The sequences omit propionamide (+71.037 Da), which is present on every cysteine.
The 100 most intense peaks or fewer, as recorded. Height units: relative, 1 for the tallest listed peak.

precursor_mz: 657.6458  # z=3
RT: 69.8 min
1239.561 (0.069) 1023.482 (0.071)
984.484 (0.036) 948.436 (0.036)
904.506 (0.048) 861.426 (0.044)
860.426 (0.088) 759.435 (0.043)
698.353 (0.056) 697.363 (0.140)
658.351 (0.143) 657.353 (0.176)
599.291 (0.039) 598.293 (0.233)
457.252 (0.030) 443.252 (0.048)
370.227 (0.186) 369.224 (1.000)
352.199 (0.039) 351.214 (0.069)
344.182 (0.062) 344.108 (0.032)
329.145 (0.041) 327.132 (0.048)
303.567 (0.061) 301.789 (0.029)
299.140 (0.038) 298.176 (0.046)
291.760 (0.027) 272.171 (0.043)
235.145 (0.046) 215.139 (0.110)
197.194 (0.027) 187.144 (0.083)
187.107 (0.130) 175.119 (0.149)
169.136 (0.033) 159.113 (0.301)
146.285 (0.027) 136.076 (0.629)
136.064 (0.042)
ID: SVLGNNFSEYYVNDPPR (very high, 99%)
Precursor mass error: -0.7 ppm
Species: Bos taurus
Measured neutral mass: 1969.916 Da
Order not shown by the fragments: S1-V2, L3-F7, S8-E9, N13-D14
Assigned peaks:
- imm Y, 136.076
- a(2), 159.113
- y(1), 175.119
- b(2), 187.107
- y(2), 272.171
- int YY-CO, 299.140
- int YY, 327.132
- int VND, 329.145
- y(3)-H2O, 351.214
- y(3)-NH3, 352.199
- y(3), 369.224
- y(3) iso1, 370.227
- y(5), 598.293
- y(5) iso1, 599.291
- y(6), 697.363
- y(7), 860.426
- y(7) iso1, 861.426
- b(9), 948.436
- y(8), 1023.482
- y(10), 1239.561

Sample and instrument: The biological source of the sample is Bos taurus. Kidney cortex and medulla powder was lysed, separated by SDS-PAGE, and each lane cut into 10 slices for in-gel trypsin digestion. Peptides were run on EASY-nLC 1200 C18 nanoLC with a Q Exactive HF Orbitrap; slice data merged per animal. Sample details: strain: German Holstein; material: kidney cortex and medulla; medium: total mixed ration, 15% crude protein. Cleaved with trypsin. Spectrometer: Q Exactive HF.